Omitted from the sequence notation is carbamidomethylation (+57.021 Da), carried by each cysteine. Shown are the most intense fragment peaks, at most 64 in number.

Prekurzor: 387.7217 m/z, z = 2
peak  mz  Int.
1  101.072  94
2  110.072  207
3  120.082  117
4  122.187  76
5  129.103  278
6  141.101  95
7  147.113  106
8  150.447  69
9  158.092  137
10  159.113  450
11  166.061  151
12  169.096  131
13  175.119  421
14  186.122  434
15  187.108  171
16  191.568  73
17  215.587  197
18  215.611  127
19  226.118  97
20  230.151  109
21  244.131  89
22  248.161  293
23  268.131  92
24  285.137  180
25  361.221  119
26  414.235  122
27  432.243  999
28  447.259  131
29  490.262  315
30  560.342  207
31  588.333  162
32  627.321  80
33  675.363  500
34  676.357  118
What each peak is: 129.103 y1-H2O, 147.113 y1, 159.113 a2, 169.096 b2-H2O, 187.108 b2, 226.118 b3-H2O, 230.151 y2-H2O, 244.131 b3, 248.161 y2, 414.235 y4-H2O, 432.243 y4, 588.333 y6, 675.363 y7
Best candidate: VSGVPSTK - 99%
Modifications: none | Chemical formula: C33H59N9O12 | Calculated monoisotopic mass: 773.4283 Da | Intensity explained: 50% | Cleavages seen: 6 of 7 | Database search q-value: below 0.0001 | Measured neutral mass: 773.429 Da | Order not fixed by the main ion series: P5-S6

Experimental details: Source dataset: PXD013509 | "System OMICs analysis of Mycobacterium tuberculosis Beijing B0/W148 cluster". The sample material stems from Mycobacterium tuberculosis. Experimental condition: material: cells; medium: Middlebrook 7H9 with OADC; extract: whole-cell lysate, in-gel trypsin digest. The digestion used trypsin. Spectra from Q Exactive.